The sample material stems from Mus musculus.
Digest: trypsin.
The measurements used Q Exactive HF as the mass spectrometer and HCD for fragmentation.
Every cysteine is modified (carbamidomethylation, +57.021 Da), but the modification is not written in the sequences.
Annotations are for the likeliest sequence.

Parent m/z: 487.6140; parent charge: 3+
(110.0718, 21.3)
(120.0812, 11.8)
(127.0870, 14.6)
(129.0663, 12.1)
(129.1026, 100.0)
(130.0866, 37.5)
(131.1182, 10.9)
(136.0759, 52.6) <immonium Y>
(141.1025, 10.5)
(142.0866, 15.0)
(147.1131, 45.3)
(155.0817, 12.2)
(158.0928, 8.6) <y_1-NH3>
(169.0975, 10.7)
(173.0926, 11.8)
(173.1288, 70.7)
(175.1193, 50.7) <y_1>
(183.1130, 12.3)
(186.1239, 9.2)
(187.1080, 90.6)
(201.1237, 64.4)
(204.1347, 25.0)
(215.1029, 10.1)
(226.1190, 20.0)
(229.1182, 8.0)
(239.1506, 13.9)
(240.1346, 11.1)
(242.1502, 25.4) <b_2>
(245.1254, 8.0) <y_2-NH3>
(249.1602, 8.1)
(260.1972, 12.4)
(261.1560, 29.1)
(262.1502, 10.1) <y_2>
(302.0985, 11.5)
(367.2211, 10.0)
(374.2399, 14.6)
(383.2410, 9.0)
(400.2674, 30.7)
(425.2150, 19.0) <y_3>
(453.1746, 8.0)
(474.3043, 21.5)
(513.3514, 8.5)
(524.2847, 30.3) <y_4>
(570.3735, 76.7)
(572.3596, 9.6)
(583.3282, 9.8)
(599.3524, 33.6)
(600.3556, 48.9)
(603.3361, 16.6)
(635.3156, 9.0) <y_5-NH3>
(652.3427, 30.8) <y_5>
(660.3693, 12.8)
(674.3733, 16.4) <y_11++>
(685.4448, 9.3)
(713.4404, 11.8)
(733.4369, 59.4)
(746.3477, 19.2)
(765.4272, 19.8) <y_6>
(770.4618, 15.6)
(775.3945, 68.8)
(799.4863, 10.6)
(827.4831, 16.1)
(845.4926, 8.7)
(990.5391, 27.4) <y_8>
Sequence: IQKTPQIQVYSR (confidence 99%)
Formula: C65H109N19O19; Theoretical neutral mass: 1459.8147 Da; Error: +3.7 ppm; Explained intensity: 20%; Bonds covered: 9 of 11; Protein: Beta-2-microglobulin (B2m, P01887); Location: 21-32; Species: Mus musculus; Neutral mass: 1459.820 Da; Specificity: one end was not made by the enzyme; Order not fixed by the main ion series: K3-T4, P5-Q6